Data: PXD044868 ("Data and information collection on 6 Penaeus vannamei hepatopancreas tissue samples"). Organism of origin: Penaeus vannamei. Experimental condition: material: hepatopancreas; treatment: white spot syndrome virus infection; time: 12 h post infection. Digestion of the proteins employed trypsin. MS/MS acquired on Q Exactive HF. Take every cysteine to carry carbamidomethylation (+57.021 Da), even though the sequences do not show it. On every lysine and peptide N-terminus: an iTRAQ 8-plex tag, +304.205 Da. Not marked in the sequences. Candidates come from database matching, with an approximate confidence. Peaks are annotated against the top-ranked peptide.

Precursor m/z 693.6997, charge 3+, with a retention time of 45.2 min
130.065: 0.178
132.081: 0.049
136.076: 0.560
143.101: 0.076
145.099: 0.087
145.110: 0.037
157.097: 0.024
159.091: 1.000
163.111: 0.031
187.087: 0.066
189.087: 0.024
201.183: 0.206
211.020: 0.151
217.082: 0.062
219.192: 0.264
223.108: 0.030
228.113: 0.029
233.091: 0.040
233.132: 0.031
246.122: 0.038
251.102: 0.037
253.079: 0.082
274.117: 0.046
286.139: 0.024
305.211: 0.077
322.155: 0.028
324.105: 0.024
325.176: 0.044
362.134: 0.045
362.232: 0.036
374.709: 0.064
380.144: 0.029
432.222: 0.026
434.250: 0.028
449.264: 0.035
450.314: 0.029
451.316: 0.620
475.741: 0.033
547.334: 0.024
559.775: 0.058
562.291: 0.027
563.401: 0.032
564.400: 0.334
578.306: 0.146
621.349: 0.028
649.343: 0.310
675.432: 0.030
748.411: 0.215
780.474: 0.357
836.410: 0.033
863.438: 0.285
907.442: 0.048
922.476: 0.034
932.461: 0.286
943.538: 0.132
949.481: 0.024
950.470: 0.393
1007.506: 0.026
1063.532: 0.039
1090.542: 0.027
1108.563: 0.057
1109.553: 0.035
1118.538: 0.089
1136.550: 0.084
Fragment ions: 451.316 is y1, 564.400 is y2, 780.474 is y4, 943.538 is y5, 362.232 is b1, 449.264 is b2, 578.306 is b3, 649.343 is b4, 748.411 is b5, 863.438 is b6, 950.470 is b7, 1136.550 is b8, 675.432 is y3-H2O, 932.461 is b7-H2O, 1118.538 is b8-H2O, 621.349 is a4, 922.476 is a7, 189.087 is internal SE-CO, 217.082 is internal SE, 223.108 is internal YS-CO, 233.091 is internal YS-H2O, 246.122 is internal SW-CO, 251.102 is internal YS, 274.117 is internal SW, 286.139 is internal AVD, 362.134 is internal YSE-H2O, 380.144 is internal YSE, 136.076 is Y immonium, 159.091 is W immonium, 305.211 is tag ion
Interpretation: GSEAVDSWYSEIK
Reliability: 0.99
Explained intensity: 73%
Bond coverage: 11 of 12
Order not fixed by the main ion series: S10-E11